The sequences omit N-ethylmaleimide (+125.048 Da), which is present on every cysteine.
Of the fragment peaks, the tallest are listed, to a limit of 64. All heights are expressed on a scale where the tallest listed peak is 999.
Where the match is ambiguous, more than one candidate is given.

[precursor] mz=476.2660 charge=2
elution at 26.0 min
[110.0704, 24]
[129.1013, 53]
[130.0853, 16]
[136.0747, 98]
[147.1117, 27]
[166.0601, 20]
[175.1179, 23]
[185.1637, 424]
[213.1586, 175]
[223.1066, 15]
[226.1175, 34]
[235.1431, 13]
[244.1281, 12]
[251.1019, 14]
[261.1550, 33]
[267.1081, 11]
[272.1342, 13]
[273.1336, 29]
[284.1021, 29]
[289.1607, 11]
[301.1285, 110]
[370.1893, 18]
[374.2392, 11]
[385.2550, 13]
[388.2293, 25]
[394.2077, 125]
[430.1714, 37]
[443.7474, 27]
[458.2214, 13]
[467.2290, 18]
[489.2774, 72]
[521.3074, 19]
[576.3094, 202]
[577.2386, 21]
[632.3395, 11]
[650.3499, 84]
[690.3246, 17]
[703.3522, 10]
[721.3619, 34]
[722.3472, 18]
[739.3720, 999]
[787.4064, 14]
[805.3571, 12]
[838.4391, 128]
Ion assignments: 136.0747 Imm-Y, 175.1179 y1, 185.1637 a2, 213.1586 b2, 223.1066 internal YS-CO, 251.1019 internal YS, 272.1342 y2-NH3, 289.1607 y2, 370.1893 y6++, 388.2293 y3, 489.2774 y4, 576.3094 y5, 721.3619 y6-H2O, 722.3472 y6-NH3, 739.3720 y6, 838.4391 y7
What it could be: {"IVYSTVNR": "99%"}
Chemical formula: C42H70N12O13 | Cleavages seen: 7 of 7 | Neutral mass: 950.517 Da | Residues whose order the peaks leave open: none
Likely interfering peptide: YHEFLNK (2+, m/z 475.74): 147.1117 y1, 261.1550 y2, 301.1285 b2, 374.2392 y3, 430.1714 b3, 521.3074 y4, 577.2386 b4, 650.3499 y5, 690.3246 b5, 787.4064 y6

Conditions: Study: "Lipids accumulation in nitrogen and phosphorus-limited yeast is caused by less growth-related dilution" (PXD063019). Species listed for the study: Yarrowia lipolytica and Rhodotorula toruloides. Conditions of this sample: strain: IFO0880; material: cells; method: label-free data-dependent acquisition, Orbitrap Fusion Lumos. The digestion used trypsin. Fragmentation type: HCD.